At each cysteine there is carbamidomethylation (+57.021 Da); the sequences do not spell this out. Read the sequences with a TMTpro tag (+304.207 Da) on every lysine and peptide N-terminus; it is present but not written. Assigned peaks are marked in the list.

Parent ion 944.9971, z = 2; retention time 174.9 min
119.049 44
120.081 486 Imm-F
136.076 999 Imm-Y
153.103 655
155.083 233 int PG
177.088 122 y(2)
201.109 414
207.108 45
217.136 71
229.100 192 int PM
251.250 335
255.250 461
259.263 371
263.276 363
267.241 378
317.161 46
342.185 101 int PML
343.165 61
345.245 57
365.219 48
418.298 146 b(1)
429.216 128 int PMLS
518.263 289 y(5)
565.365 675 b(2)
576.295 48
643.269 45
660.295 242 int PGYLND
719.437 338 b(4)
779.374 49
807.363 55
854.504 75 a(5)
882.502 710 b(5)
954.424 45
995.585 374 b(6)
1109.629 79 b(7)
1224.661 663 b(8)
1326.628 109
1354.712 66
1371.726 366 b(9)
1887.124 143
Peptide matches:
* LFPGYLNDFPMLSA, 0.99
Modifications: only the fixed ones
Calculated mass: 1887.9765 Da
Bonds covered: 9 of 13
Order not fixed by the main ion series: P3-G4, P10-L12, S13-A14

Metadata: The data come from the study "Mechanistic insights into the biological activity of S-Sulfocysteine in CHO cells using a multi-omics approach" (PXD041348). The sample under study is from Cricetulus griseus. The sample: run type: fraction series; strain: CHO-K1 GS; material: cells; extract: tryptic peptides, high pH reversed-phase fraction; fraction: fraction 4. The sample was digested using trypsin. The peptides were measured on timsTOF Pro.